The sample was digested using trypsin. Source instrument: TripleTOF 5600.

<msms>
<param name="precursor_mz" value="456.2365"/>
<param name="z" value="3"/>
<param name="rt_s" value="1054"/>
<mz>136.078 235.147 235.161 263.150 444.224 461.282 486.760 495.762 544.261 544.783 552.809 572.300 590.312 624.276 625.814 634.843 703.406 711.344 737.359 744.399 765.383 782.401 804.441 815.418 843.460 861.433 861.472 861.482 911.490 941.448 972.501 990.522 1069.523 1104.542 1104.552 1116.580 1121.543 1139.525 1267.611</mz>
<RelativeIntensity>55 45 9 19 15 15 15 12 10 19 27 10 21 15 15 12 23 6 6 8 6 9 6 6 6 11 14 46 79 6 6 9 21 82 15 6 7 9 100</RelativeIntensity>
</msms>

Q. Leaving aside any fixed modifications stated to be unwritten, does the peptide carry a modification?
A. No, there is none to report.

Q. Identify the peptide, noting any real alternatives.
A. VYNEGTLEKGEK, 99%

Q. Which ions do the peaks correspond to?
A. 136.078 (imm Y), 235.147 (a2), 263.150 (b2), 461.282 (y4), 486.760 (y9-18(2+)), 495.762 (y9(2+)), 544.261 (y10-17(2+)), 572.300 (y5-18), 590.312 (y5), 625.814 (y11-17(2+)), 703.406 (y6), 804.441 (y7), 843.460 (y8-18), 861.472 (y8), 972.501 (y9-18), 990.522 (y9), 1104.552 (y10), 1267.611 (y11)

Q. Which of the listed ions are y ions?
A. y4, y5, y6, y7, y8, y9, y10 and y11.